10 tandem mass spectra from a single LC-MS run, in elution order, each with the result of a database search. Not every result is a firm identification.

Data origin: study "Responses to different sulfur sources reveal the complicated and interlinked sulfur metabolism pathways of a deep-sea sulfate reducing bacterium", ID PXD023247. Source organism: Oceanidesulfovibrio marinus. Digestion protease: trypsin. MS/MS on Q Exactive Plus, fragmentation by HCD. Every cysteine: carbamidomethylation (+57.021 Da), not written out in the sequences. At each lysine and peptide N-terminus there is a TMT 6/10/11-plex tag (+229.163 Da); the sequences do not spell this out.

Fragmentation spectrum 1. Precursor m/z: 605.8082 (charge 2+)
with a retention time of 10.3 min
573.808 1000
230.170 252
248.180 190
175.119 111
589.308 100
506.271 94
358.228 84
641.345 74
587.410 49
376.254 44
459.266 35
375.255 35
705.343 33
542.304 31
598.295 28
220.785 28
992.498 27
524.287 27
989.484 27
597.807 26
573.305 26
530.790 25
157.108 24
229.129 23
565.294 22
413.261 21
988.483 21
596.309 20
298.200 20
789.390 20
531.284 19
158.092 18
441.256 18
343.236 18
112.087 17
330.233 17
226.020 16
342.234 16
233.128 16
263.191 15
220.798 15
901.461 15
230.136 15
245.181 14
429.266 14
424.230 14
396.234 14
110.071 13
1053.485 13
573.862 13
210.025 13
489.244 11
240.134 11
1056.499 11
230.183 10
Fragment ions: precursor-64^2+ (573.808), tag ion (230.170), y1 (175.119), y4 (506.271), b1 (358.228), b4-64 (641.345), b4 (705.343), y1-18 (157.108), y2-17 (229.129), y7-64 (789.390), y1-17 (158.092), immonium R-17 (112.087), a1 (330.233), b6-64 (901.461), b2 (429.266), y4-17 (489.244)
Ranked matches:
1. QAM(ox)EPYAR (prob. 90%)
Mods: oxidation on M3; Monoisotopic mass: 1209.6015 Da; Error: +0.3 ppm; Bonds covered: 4 of 7; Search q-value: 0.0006; Measured neutral mass: 1209.602 Da

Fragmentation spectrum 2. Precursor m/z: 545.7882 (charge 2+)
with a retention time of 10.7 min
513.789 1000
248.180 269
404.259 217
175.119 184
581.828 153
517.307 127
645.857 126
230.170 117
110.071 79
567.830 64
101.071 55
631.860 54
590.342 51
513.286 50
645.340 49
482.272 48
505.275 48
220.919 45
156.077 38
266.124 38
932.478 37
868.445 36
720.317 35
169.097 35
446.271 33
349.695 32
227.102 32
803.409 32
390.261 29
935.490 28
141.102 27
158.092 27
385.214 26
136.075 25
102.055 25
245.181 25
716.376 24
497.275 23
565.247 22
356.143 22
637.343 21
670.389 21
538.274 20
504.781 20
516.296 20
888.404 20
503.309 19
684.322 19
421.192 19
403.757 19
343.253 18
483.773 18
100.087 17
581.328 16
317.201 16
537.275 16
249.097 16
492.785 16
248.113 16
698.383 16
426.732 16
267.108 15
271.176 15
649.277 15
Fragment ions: precursor-64^2+ (513.789), y1 (175.119), tag ion (230.170), immonium H (110.071), b4^2+ (349.695), y1-17 (158.092), b5^2+ (385.214), a4 (670.389), y6-64 (684.322), b1 (343.253), precursor-17^2+ (537.275), b4 (698.383)
Ranked matches:
1. LMSHAM(ox)R (prob. 90%)
Mods: oxidation on M6; Monoisotopic mass: 1089.5626 Da; Error: -0.7 ppm; Bonds covered: 4 of 6; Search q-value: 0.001; Measured neutral mass: 1089.562 Da
Probably mixed in: GYKPEEQPAANNHQH (4+), giving y1 (156.077), y3 (421.192), y5 (649.277), y6 (720.317), y8 (888.404)

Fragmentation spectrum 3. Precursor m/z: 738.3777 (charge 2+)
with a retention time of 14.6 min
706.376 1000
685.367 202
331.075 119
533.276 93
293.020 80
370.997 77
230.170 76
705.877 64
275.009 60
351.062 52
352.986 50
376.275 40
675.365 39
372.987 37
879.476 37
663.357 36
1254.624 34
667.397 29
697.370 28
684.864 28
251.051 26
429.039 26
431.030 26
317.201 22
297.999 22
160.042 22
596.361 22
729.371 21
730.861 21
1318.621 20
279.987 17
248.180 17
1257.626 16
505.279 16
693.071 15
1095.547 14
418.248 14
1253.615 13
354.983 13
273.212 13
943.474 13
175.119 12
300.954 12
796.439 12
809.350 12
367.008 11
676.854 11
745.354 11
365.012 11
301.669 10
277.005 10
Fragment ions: precursor-64^2+ (706.376), b3 (533.276), tag ion (230.170), y1 (376.275), y6-64 (879.476), y4 (667.397), b1 (317.201), y3 (596.361), precursor-18^2+ (729.371), a3 (505.279), y8-64 (1095.547), b2 (418.248), y6 (943.474), y5 (796.439), b5 (809.350), b5-64 (745.354)
Ranked matches:
1. STDM(ox)EAGYK (prob. 90%)
Mods: oxidation on M4; Monoisotopic mass: 1474.7379 Da; Error: +2.0 ppm; Bonds covered: 7 of 8; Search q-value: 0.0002; Measured neutral mass: 1474.741 Da

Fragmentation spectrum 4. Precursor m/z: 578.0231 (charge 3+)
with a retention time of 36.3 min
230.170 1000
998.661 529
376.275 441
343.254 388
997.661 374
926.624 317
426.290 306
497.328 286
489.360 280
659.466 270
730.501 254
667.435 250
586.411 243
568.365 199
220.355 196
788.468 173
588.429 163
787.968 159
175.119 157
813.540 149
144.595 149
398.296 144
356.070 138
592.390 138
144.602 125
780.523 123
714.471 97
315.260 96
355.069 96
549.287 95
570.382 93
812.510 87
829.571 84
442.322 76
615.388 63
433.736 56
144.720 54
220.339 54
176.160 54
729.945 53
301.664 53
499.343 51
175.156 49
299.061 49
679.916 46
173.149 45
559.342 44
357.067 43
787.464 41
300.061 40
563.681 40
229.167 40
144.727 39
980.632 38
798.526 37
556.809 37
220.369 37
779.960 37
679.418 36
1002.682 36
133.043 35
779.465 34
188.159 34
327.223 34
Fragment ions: tag ion (230.170), y1 (175.119), y8^2+ (592.390), b3 (549.287), b7^2+ (615.388), b9^2+ (729.945), b8^2+ 13C (679.916), b10^2+ 13C (779.960), b8^2+ (679.418), b10^2+ (779.465)
Ranked matches:
1. GFDKPLLQTVR (prob. 90%)
Mods: only the fixed ones; Monoisotopic mass: 1731.0449 Da; Error: +1.5 ppm; Bonds covered: 5 of 10; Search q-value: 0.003; Measured neutral mass: 1731.047 Da
Probably mixed in: IVGAPLK (2+), giving y1 (376.275), b2 (442.322), y2 (489.360), b3 (499.343), b4 (570.382), y3 (586.411), b5 (667.435), y5 (714.471), b6 (780.523), y6 (813.540)

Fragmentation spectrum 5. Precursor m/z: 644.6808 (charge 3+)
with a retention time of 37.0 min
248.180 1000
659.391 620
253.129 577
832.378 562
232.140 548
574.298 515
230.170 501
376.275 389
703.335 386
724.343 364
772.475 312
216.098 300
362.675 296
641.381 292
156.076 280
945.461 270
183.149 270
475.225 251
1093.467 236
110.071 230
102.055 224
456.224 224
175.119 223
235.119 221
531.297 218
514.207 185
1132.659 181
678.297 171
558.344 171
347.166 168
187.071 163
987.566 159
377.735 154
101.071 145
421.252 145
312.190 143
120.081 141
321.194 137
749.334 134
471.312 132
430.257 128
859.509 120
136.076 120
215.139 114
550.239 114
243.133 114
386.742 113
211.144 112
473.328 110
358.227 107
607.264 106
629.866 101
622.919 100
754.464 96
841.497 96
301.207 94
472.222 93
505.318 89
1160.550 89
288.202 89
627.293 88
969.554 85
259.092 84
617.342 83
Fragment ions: b4 (659.391), y7 (832.378), y2 (232.140), y5 (574.298), tag ion (230.170), y6 (703.335), b5 (772.475), b4-18 (641.381), y8 (945.461), y4 (475.225), immonium E (102.055), y1 (175.119), b3 (558.344), y3 (347.166), b7 (987.566), immonium Q (101.071), b2 (471.312), b6 (859.509), b1 (358.227), b5-18 (754.464), b6-18 (841.497), y10 (1160.550), b7-18 (969.554)
Ranked matches:
1. QLSTISQLEEVQDGR (prob. 99%)
Mods: only the fixed ones; Monoisotopic mass: 1931.0163 Da; Error: +2.2 ppm; Bonds covered: 14 of 14; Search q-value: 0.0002; Measured neutral mass: 1931.021 Da

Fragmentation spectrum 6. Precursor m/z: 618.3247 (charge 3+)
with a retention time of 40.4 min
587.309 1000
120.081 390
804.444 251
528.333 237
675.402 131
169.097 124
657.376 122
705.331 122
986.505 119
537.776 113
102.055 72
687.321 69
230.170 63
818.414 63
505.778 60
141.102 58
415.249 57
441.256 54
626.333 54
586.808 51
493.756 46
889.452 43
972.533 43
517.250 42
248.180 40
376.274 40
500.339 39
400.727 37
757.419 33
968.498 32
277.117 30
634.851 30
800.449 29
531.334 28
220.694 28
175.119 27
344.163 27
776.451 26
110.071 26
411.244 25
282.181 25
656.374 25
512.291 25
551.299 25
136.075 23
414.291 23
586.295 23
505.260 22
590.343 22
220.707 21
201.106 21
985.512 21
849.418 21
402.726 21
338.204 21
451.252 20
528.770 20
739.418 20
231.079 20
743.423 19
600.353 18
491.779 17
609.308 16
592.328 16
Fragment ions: immonium F (120.081), b5 (804.444), b4 (657.376), immonium E (102.055), tag ion (230.170), y4-17 (517.250), y1 (175.119), a5 (776.451), b2 (414.291), y9-64 (985.512)
Ranked matches:
1. AIQDFPM(ox)TGLEVMR (prob. 60%)
2. AIQDFPMTGLEVM(ox)R (prob. 30%)
The site of the modification is ambiguous.
Measured neutral mass: 1851.952 Da

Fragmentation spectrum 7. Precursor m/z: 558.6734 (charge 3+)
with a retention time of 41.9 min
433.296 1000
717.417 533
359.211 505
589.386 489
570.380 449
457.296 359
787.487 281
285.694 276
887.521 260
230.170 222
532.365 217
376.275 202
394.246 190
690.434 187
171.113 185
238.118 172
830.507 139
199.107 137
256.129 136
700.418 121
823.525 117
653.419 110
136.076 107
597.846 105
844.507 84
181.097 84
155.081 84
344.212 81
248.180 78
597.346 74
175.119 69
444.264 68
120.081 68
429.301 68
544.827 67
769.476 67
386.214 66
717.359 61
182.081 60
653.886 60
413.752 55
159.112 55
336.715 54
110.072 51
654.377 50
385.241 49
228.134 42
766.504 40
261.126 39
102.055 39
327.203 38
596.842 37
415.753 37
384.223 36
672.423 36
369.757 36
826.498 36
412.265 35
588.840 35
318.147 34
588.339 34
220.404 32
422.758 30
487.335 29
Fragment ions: y2 (433.296), b4 (717.417), y4 (589.386), b3 (570.380), b2 (457.296), y6 (787.487), b6 (887.521), tag ion (230.170), y3 (532.365), y1 (376.275), y6^2+ (394.246), y5 (690.434), int. IG (171.113), int. GPT-18 (238.118), b5 (830.507), int. PT (199.107), int. GPT (256.129), b6-64 (823.525), b4-64 (653.419), y7 (844.507), int. PT-18 (181.097), int. GP (155.081), b1 (344.212), a2 (429.301), y6-18 (769.476), y7-18^2+ (413.752), y5-18^2+ (336.715), y6-18^2+ (385.241), b5-64 (766.504), int. IM(ox) (261.126), y5-18 (672.423), y7-18 (826.498), int. M(ox)IG (318.147), y7^2+ (422.758)
Ranked matches:
1. NIIM(ox)IGPTGVGK (prob. 99%)
Mods: oxidation on M4; Monoisotopic mass: 1672.9952 Da; Error: +1.9 ppm; Bonds covered: 11 of 11; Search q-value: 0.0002; Measured neutral mass: 1672.998 Da

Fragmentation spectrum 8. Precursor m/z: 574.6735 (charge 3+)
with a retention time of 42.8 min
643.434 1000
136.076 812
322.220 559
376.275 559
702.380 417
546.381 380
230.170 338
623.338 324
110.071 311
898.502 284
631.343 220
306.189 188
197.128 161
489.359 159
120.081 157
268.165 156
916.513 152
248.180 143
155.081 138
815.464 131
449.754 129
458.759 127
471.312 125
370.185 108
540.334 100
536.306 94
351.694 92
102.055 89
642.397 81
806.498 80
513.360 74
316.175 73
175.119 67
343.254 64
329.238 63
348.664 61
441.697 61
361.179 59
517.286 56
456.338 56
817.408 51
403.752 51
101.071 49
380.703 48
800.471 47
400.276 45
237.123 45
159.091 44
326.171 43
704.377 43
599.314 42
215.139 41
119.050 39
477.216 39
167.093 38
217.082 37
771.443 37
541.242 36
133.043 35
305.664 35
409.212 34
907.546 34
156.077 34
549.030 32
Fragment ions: y4 (643.434), immonium Y (136.076), y4^2+ (322.220), y1 (376.275), b5 (702.380), y3 (546.381), tag ion (230.170), b7-18 (898.502), b4 (631.343), int. LT-18 (197.128), y2 (489.359), int. PGL (268.165), b7 (916.513), int. PG (155.081), b6 (815.464), b3 (471.312), y5 (806.498), b1 (329.238), y5^2+ (403.752), b2 (400.276), int. LT (215.139), immonium C(cam) (133.043), y6 (907.546)
Ranked matches:
1. VAACALTYPGLK (prob. 99%)
Mods: only the fixed ones; Monoisotopic mass: 1720.9952 Da; Error: +2.0 ppm; Bonds covered: 11 of 11; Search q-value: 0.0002; Measured neutral mass: 1720.999 Da

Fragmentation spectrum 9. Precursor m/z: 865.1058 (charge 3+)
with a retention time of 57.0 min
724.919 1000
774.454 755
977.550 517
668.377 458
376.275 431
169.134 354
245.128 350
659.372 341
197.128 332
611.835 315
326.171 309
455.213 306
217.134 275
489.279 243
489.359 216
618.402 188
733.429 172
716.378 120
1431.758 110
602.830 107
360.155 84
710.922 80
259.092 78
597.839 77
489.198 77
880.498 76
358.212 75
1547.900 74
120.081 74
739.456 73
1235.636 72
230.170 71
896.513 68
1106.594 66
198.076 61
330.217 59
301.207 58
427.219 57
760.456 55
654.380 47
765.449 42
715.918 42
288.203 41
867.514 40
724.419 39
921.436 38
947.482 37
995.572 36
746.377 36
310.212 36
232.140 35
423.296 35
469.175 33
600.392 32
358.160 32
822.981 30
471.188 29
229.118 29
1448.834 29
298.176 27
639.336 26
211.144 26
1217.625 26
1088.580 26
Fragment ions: immonium F (120.081), tag ion (230.170), b6 (921.436), y8 (746.377), y2 (232.140)
Ranked matches:
1. LMCEASPLAFVAEQAGGLATDGR (prob. 60%)
Measured neutral mass: 2592.296 Da

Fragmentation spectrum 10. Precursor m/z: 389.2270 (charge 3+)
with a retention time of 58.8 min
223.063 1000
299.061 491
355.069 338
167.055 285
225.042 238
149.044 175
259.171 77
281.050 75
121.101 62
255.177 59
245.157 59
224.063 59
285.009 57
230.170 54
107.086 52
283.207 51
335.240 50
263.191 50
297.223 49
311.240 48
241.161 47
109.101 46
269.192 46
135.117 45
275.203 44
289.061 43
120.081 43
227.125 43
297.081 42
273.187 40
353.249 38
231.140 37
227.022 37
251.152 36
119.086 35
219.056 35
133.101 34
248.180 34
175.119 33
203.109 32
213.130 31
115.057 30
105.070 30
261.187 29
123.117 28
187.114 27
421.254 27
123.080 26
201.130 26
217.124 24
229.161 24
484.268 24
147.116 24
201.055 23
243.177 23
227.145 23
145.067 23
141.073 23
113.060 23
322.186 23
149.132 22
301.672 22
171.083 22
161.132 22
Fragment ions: tag ion (230.170), immonium F (120.081), b2^2+ (251.152), y1 (175.119), y3 (421.254), b2-17 (484.268), y2 (322.186)
Ranked matches:
1. DRPFVFR (prob. 90%)
Mods: only the fixed ones; Monoisotopic mass: 1164.6607 Da; Error: -1.3 ppm; Bonds covered: 4 of 6; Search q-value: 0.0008; Measured neutral mass: 1164.659 Da